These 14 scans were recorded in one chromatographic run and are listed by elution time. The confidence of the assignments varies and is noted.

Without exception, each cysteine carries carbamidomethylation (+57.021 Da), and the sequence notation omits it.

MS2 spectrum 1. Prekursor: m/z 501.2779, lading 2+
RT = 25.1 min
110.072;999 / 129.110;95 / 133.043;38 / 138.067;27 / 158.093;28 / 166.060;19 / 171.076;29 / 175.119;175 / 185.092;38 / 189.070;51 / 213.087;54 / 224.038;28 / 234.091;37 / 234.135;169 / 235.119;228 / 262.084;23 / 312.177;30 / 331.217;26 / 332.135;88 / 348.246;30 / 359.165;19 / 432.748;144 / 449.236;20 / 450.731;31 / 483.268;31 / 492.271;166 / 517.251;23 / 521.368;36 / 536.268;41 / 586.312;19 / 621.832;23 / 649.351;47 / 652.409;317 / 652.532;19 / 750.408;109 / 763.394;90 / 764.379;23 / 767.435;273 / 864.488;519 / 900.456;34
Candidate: unidentified

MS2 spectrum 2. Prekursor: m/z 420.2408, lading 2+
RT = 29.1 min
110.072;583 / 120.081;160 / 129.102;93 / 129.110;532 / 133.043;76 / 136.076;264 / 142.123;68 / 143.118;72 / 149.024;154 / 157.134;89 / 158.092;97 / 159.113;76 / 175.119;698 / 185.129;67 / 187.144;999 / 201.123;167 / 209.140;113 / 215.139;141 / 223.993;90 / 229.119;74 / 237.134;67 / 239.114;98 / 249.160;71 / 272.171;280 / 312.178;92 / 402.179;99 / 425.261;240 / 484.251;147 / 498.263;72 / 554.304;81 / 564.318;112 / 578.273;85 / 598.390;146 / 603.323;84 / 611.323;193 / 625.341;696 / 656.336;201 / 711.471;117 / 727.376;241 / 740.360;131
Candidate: TIAELHR
Match confidence: 80%
Not ruled out: TLAELHR (confidence 5%)
Leucine and isoleucine cannot be told apart here.
Peaks accounted for, assuming the first: 175.119 -> y(1); 312.178 -> y(2); 425.261 -> y(3); 554.304 -> y(4); 625.341 -> y(5); 215.139 -> b(2); 158.092 -> y(1)-NH3; 187.144 -> a(2); 157.134 -> internal-IA-CO; 185.129 -> internal-IA; 110.072 -> immonium H

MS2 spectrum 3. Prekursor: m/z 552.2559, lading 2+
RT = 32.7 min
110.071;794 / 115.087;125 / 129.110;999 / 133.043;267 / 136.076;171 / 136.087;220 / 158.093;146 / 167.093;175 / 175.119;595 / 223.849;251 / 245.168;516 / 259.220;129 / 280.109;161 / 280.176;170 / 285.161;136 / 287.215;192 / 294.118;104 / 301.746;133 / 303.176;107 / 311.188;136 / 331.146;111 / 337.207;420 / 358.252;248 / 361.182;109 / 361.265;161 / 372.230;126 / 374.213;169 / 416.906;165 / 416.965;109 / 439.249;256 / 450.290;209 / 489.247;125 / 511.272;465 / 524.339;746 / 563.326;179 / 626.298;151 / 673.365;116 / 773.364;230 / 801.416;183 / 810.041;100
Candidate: LGCFDHAQR
Match confidence: 95%
Not ruled out: n/a
Peaks accounted for: 175.119 -> y(1); 303.176 -> y(2); 374.213 -> y(3); 511.272 -> y(4); 626.298 -> y(5); 773.364 -> y(6); 331.146 -> b(3); 158.093 -> y(1)-NH3; 110.071 -> immonium H; 133.043 -> immonium C(cam)

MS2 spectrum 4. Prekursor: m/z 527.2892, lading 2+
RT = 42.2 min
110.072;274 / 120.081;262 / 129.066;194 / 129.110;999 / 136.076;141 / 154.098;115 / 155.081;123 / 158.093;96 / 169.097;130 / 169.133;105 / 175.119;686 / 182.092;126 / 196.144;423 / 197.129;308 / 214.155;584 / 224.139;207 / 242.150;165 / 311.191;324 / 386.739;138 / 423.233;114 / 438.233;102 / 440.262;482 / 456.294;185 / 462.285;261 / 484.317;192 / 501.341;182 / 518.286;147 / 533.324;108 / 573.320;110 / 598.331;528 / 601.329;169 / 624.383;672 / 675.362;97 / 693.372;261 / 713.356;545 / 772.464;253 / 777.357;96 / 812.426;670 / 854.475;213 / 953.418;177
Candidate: QATEPAPALR
Match confidence: 85%
Not ruled out: n/a
Peaks accounted for: 175.119 -> y(1); 456.294 -> y(4); 624.383 -> y(6); 854.475 -> y(8); 158.093 -> y(1)-NH3; 182.092 -> b(2)-H2O; 518.286 -> prec-H2O^2+

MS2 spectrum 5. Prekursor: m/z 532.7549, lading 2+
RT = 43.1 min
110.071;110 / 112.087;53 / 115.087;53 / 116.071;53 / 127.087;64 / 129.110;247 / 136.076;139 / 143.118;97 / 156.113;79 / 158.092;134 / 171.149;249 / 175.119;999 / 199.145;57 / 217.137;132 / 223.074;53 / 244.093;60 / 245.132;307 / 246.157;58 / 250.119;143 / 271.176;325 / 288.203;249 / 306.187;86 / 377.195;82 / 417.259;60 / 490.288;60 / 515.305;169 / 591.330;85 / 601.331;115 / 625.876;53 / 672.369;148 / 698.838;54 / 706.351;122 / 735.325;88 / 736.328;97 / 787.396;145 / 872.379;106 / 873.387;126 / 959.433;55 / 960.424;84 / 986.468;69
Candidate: NYDAPETVR
Match confidence: 85%
Not ruled out: n/a
Peaks accounted for: 175.119 -> y(1); 601.331 -> y(5); 672.369 -> y(6); 787.396 -> y(7); 158.092 -> y(1)-NH3; 872.379 -> b(8)-H2O; 250.119 -> a(2); 112.087 -> immonium R-NH3; 136.076 -> immonium Y

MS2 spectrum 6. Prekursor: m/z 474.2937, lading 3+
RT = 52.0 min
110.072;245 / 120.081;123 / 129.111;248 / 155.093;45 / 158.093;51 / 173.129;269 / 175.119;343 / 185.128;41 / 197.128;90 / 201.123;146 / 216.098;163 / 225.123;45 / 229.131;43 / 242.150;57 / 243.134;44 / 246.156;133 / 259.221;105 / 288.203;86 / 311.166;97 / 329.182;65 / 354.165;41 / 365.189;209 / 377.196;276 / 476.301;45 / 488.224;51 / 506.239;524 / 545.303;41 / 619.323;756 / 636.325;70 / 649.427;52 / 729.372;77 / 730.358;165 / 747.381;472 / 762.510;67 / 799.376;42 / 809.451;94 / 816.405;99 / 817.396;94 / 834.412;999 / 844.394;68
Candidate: no reliable match
Part of the spectrum fits: ISQLEMAR (2+), giving 175.119 -> y(1); 201.123 -> b(2); 246.156 -> y(2); 329.182 -> b(3); 377.196 -> y(3); 506.239 -> y(4); 619.323 -> y(5); 747.381 -> y(6); 834.412 -> y(7)

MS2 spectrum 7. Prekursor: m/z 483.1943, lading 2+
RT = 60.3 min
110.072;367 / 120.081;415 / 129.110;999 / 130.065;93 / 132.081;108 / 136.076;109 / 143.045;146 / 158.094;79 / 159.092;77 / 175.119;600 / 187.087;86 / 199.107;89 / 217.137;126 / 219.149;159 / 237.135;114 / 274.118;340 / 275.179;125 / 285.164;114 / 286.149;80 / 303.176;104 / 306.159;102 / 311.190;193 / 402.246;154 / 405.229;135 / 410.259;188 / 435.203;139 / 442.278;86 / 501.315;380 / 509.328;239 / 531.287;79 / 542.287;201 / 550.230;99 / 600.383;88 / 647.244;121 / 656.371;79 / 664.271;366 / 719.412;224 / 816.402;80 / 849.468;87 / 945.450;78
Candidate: DWNDMER
Match confidence: 90%
Not ruled out: n/a
Peaks accounted for: 175.119 -> y(1); 435.203 -> y(3); 550.230 -> y(4); 664.271 -> y(5); 158.094 -> y(1)-NH3; 286.149 -> y(2)-H2O; 647.244 -> y(5)-NH3; 274.118 -> a(2); 159.092 -> immonium W

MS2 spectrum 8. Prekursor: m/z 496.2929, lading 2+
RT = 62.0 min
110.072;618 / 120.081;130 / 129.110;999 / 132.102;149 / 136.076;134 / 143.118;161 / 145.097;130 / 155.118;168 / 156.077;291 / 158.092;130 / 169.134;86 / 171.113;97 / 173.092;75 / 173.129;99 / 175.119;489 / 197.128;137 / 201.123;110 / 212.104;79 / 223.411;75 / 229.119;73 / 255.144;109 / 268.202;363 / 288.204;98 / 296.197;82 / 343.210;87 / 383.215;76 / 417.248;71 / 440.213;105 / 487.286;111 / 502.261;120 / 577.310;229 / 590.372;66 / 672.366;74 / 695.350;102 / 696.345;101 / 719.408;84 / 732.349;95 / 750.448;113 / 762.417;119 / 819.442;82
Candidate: no reliable match

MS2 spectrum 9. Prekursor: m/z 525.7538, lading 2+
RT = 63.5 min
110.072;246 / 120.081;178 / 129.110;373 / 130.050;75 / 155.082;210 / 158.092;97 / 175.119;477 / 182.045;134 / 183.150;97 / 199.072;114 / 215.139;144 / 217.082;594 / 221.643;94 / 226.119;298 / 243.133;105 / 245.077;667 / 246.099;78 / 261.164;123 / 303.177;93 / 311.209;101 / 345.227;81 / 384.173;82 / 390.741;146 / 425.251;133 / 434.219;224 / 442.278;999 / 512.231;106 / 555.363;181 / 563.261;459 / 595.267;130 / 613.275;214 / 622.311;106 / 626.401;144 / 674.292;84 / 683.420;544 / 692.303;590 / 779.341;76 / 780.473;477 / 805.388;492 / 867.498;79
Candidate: DEAIYHFR
Match confidence: 30%
Not ruled out: n/a
Peaks accounted for: 175.119 -> y(1); 622.311 -> y(4); 245.077 -> b(2); 158.092 -> y(1)-NH3; 217.082 -> a(2); 110.072 -> immonium H; 120.081 -> immonium F

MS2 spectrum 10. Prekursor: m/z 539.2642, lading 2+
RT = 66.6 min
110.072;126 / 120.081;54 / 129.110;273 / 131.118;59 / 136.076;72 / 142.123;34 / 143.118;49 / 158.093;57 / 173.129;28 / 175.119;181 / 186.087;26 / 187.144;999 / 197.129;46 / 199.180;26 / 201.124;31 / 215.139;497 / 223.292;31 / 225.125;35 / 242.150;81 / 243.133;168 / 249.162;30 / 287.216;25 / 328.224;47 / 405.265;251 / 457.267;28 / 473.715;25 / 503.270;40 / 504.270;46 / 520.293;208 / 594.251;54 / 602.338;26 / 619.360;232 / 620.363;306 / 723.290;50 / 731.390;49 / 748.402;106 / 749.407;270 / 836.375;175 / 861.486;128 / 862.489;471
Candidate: LQLEACGMR
Match confidence: 80%
Not ruled out: n/a
Peaks accounted for: 175.119 -> y(1); 594.251 -> y(5); 723.290 -> y(6); 836.375 -> y(7); 242.150 -> b(2); 158.093 -> y(1)-NH3; 473.715 -> y(8)-H2O^2+; 225.125 -> b(2)-NH3

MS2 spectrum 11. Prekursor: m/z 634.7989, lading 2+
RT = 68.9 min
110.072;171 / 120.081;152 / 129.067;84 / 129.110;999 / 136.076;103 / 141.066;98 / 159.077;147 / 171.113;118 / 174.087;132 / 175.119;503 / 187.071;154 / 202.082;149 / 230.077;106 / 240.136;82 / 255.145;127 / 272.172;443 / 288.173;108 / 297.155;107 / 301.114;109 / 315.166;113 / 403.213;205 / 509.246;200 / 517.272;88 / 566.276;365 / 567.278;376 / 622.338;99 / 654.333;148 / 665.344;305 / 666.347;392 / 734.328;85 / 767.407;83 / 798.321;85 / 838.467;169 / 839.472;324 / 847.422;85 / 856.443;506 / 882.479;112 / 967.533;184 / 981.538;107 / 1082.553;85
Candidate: DAEDALHNLDR
Match confidence: 90%
Not ruled out: n/a
Peaks accounted for: 175.119 -> y(1); 517.272 -> y(4); 654.333 -> y(5); 767.407 -> y(6); 187.071 -> b(2); 159.077 -> a(2); 110.072 -> immonium H

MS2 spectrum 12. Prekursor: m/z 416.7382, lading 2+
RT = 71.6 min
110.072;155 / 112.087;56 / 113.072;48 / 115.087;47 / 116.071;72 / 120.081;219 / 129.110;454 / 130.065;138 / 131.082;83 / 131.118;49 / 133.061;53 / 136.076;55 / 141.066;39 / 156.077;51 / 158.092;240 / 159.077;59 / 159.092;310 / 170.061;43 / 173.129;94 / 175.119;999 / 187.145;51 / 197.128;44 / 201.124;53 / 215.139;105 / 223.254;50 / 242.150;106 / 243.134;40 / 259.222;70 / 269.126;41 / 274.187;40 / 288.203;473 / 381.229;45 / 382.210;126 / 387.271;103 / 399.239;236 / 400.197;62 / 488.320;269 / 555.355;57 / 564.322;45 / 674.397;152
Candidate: ASWTLVR
Match confidence: 85%
Not ruled out: n/a
Peaks accounted for: 175.119 -> y(1); 274.187 -> y(2); 387.271 -> y(3); 488.320 -> y(4); 674.397 -> y(5); 159.077 -> b(2); 158.092 -> y(1)-NH3; 141.066 -> b(2)-H2O; 131.082 -> a(2); 187.145 -> internal-TL-CO; 197.128 -> internal-TL-H2O; 215.139 -> internal-TL; 112.087 -> immonium R-NH3; 159.092 -> immonium W

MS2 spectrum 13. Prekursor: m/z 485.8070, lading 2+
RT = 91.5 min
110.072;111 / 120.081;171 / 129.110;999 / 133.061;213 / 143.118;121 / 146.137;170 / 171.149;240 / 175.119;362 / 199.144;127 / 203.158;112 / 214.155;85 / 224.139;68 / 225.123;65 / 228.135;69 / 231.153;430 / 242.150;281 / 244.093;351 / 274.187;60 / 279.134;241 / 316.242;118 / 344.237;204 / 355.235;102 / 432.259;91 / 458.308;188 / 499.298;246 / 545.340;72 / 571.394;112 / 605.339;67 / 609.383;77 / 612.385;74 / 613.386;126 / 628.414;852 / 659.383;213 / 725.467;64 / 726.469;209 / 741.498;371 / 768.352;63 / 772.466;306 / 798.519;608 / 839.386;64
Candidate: VVINISGLR
Match confidence: 90%
Not ruled out: n/a
Peaks accounted for: 175.119 -> y(1); 432.259 -> y(4); 545.340 -> y(5); 659.383 -> y(6); 772.466 -> y(7); 199.144 -> b(2); 171.149 -> a(2)

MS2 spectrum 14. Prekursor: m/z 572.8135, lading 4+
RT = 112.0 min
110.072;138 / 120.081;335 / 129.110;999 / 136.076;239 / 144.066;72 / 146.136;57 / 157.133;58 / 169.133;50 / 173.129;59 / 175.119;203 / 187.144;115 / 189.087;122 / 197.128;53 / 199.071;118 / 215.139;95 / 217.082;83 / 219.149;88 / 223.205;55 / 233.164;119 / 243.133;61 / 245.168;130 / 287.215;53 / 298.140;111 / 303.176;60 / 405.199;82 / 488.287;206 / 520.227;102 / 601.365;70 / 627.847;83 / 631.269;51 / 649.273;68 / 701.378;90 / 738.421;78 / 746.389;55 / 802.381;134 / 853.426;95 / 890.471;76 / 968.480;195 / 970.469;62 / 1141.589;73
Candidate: unassigned

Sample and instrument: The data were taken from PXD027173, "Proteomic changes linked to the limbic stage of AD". The analysed material came from Homo sapiens. The sample: material: brain tissue, entorhinal cortex; clinical group: Alzheimer's disease (Braak stage III-IV); extract: NAS-d3 chemical acetylation, unenriched peptides (global proteome and acetylome). Digestion: trypsin. The instrument in this experiment was Q Exactive HF; ions were fragmented by HCD.